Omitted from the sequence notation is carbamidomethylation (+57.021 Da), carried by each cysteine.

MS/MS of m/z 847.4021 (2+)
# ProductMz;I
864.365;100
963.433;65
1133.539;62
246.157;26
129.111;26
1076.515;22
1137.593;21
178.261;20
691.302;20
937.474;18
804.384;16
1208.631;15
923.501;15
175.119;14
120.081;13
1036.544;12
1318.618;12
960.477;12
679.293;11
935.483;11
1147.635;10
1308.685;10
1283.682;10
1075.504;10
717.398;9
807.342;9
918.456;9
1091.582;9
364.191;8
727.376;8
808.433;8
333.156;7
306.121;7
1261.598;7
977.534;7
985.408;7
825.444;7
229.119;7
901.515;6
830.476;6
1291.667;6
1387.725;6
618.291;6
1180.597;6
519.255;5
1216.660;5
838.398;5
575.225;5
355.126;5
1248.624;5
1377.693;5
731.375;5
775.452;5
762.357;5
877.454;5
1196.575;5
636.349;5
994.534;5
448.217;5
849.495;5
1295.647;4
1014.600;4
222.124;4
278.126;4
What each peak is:
y1: 175.119
y2: 246.157
y4: 448.217
y5: 519.255
y7: 807.342
y8: 864.365
y9: 963.433
y10: 1076.515
y11: 1133.539
y12: 1261.598
y13: 1318.618
b2: 229.119
b6: 618.291
b7: 731.375
parent-H2O(2+): 838.398
int(FGQ): 333.156
imm. F: 120.081
Peptide: LDFGQGLVGQCASDAR, confident, 99%
Modified residues: only the fixed ones
Monoisotopic mass: 1692.7890 Da
Mass error: +0.4 ppm
Bond coverage: 12 of 15
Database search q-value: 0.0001
Protein match: histidine kinase (RHE_PF00265, Q2JZ31)
Residues: 1263-1278
Order not shown by the fragments: L1-D2, Q10-C11, S13-D14

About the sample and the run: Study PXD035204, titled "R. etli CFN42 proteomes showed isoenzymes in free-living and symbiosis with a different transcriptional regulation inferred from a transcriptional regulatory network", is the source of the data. Species sampled: Rhizobium etli CFN 42. Conditions of this sample: strain: CFN42; material: free-living cells; setting: free-living culture; time: 6 h growth; medium: minimal medium with ammonium chloride and succinate. Proteins were digested with trypsin. Spectra were recorded on LTQ using HCD fragmentation.